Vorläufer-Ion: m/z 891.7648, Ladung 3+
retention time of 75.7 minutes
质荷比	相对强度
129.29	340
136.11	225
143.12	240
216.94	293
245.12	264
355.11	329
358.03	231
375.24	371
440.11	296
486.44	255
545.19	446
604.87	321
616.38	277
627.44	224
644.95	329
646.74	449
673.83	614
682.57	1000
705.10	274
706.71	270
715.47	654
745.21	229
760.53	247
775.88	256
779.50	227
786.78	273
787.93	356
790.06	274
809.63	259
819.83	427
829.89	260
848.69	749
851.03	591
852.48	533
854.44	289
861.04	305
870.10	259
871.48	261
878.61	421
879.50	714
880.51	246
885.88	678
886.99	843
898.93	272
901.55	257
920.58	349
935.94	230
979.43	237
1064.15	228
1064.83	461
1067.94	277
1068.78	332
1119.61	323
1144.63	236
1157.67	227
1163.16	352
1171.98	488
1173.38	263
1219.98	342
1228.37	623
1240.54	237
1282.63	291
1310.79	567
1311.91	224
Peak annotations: y(1)-H2O = 129.29; imm. Y = 136.11; y(8) 2+ = 440.11; y(5) = 545.19; y(12) 2+ = 682.57; y(7) = 715.47; y(8) = 878.61; prec-H2O 3+ = 885.88; b(8)-NH3 = 979.43; y(10) = 1119.61; y(21) 2+ = 1171.98; y(22) 2+ = 1228.37; b(12) = 1310.79; b(12) 13C = 1311.91
Matches:
1) SMIESYERGEGAPFQLYGLGFGHK	90%
Calculated mass: 2672.2693 Da
Precursor mass error: +1.2 ppm
Intensity explained: 28%
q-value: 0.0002
Protein match: N-acetyl-gamma-glutamyl-phosphate reductase (argC, A0A1S1P5A1)
Protein positions: 162-185
Species: Methylorubrum extorquens
Neutral mass: 2672.273 Da
Order not shown by the fragments: S1-M2, E4-A12, P13-F14, Q15-L16, G18-L19, G20-K24

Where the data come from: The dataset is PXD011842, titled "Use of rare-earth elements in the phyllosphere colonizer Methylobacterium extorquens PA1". Origin (species): Methylorubrum extorquens PA1. Experimental condition: strain: PA1; material: bacterial cells; setting: in planta (Arabidopsis thaliana phyllosphere). Enzyme used for proteolysis: trypsin. Instrument: Orbitrap Fusion (fragmentation by HCD). The fragment scans are low resolution (about ±0.5 m/z).